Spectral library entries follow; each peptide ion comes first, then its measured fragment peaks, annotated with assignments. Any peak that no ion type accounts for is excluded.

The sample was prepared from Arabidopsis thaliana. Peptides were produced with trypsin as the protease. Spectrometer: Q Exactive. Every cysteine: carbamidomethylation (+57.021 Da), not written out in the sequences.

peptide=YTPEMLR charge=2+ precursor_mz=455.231
136.076: 80 "Imm-Y"
175.120: 31 "y1+"
199.109: 11 "int(TP)"
227.103: 12 "int(PE)"
237.124: 38 "a2+"
265.120: 10 "b2+"
323.175: 40 "y5++"
358.143: 8 "int(PEM)"
419.245: 28 "y3+"
548.289: 42 "y4+"
645.342: 100 "y5+"
Estimated probability: 0.98

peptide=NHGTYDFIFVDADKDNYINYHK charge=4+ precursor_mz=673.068
120.082: 100 "Imm-F"
129.103: 17 "y1-H2O+"
136.076: 13 "Imm-Y"
147.114: 6 "y1+"
219.151: 22 "int(FV-CO)"
235.084: 7 "b2-NH3+"
247.146: 8 "int(FV)"
252.110: 18 "b2+"
266.162: 11 "y2-H2O+"
284.174: 16 "y2+"
362.173: 9 "int(FVD)"
410.181: 6 "b4+"
447.238: 7 "y3+"
561.279: 18 "y4+"
573.244: 4 "b5+"
597.803: 7 "y9++"
671.250: 9 "b6-NH3+"
688.272: 34 "b6+"
690.837: 13 "y11++"
739.842: 6 "y12-NH3++"
748.348: 28 "y12++"
748.850: 30 "y12++ M+1"
797.881: 17 "y13++"
798.386: 19 "y13++ M+1"
807.351: 13 "a7+"
817.332: 7 "b7-H2O+"
818.313: 11 "b7-NH3+"
835.342: 70 "b7+"
871.418: 21 "y14++"
948.427: 26 "b8+"
951.464: 8 "y7+"
1066.513: 11 "y8+"
1095.489: 6 "b9+"
Estimated probability: 0.99

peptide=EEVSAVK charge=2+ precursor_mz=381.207
129.103: 62 "y1-H2O+"
130.087: 42 "y1-NH3+"
147.113: 72 "y1+"
159.077: 12 "int(SA)"
159.113: 14 "int(VS-CO)"
187.109: 5 "int(VS)"
231.098: 6 "a2+"
240.135: 17 "int(VSA-H2O)"
241.083: 27 "b2-H2O+"
246.182: 39 "y2+"
258.146: 26 "int(VSA)"
259.094: 6 "b2+"
317.220: 29 "y3+"
404.252: 100 "y4+"
503.320: 48 "y5+"
Estimated probability: 0.99

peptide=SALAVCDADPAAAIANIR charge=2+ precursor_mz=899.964
159.077: 8 "b2+"
175.120: 9 "y1+"
185.129: 6 "int(AL)"
254.151: 4 "b3-H2O+"
272.162: 37 "b3+"
276.066: 5 "int(CD)"
311.173: 6 "int(PAAA)"
325.189: 7 "b4-H2O+"
343.199: 36 "b4+"
402.247: 4 "y3+"
424.257: 5 "b5-H2O+"
442.269: 7 "b5+"
462.129: 9 "int(CDAD)"
473.285: 12 "y4+"
586.369: 7 "y5+"
657.412: 9 "y6+"
728.449: 6 "y7+"
896.536: 100 "y9+"
1011.568: 16 "y10+"
1082.604: 13 "y11+"
1197.620: 14 "y12+"
1357.656: 32 "y13+"
1456.726: 12 "y14+"
Estimated probability: 0.99

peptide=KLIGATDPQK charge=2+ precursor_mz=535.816
129.066: 3 "int(GA)"
129.103: 82 "y1-H2O+"
130.087: 3 "y1-NH3+"
147.113: 10 "y1+"
198.125: 3 "int(PQ-CO)"
224.176: 3 "b2-H2O+"
225.161: 3 "b2-NH3+"
226.120: 34 "int(PQ)"
242.187: 10 "b2+"
257.159: 3 "y2-H2O+"
258.145: 3 "y2-NH3+"
275.171: 4 "y2+"
327.276: 3 "a3+"
337.260: 8 "b3-H2O+"
345.141: 3 "int(GATD)"
354.216: 3 "y3-H2O+"
355.271: 12 "b3+"
372.225: 100 "y3+"
487.254: 3 "y4+"
588.297: 4 "y5+"
659.338: 4 "y6+"
681.398: 3 "b7-H2O+"
699.405: 33 "b7+"
716.361: 44 "y7+"
829.443: 45 "y8+"
942.528: 15 "y9+"
Estimated probability: 0.99